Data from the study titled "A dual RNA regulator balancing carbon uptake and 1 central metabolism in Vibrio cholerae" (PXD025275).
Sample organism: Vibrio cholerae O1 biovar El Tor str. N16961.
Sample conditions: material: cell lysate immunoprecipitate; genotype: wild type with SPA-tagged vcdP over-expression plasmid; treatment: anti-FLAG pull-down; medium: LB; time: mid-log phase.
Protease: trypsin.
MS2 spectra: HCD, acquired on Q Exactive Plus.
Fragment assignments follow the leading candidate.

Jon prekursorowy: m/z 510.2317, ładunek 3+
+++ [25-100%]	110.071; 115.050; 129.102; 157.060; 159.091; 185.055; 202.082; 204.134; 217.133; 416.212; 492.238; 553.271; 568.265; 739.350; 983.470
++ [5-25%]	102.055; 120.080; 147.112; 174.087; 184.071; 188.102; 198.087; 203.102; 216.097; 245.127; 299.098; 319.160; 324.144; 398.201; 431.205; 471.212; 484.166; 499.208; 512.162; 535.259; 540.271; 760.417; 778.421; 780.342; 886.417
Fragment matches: {"imm. E": 102.055, "imm. H": 110.071, "imm. F": 120.080, "y1-H2O": 129.102, "y1": 147.112, "imm. W": 159.091, "a2": 174.087, "b2-H2O": 184.071, "b2-NH3": 185.055, "internal NT-CO": 188.102, "internal NT-H2O": 198.087, "b2": 202.082, "y2": 204.134, "internal NT": 216.097, "internal PF-CO": 217.133, "internal PF": 245.127, "b3-NH3": 299.098, "y3": 319.160, "internal WH": 324.144, "y4-H2O": 398.201, "y4": 416.212, "internal PFW": 431.205, "internal FWH": 471.212, "y8 2+": 492.238, "y5-H2O": 535.259, "y5": 553.271, "internal PFWH": 568.265, "y6": 739.350, "internal PFWHPD": 780.342, "y7": 886.417, "y8": 983.470}
Rank 1: SNNTEPFWHPDGK
Confidence: confident, 99%
Modifications: none
Molecular formula: C68H93N19O22
Calculated mass: 1527.6743 Da
Share of listed intensity explained: 85%
Bond coverage: 9 of 12
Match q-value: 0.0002
Protein: Tol-Pal system protein TolB (tolB, Q9KR11)